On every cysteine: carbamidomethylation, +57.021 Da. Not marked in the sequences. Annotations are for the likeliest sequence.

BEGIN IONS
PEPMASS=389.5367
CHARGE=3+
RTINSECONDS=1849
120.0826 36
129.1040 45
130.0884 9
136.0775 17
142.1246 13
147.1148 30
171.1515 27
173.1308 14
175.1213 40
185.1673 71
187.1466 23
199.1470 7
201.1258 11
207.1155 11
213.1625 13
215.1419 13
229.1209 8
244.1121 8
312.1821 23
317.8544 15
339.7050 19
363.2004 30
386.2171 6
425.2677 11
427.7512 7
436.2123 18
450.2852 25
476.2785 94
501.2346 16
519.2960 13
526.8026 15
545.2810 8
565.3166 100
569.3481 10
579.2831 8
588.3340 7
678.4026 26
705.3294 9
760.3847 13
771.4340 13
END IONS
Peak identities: 175.12 = y1 +R; 363.20 = y3 +TS; 519.30 = y5 +GV; 501.23 = b5; 705.33 = b7 +FG; 120.08 = Imm-F
Sequence: KGEADFGVTSR
Posterior probability: 99%
Could also be: none
Mods: none; Monoisotopic mass: 1165.5728 Da; Precursor mass error: +13.3 ppm; Explained intensity: 16%; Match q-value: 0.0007; Protein: Adenosine deaminase (add, A0AAW9JYD5); Precursor neutral mass: 1165.588 Da

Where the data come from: The sample: material: bacterial cells; medium: meat simulation medium; time: exponential growth phase. The digestion used trypsin. The measurements used Q Exactive HF-X as the mass spectrometer and HCD for fragmentation.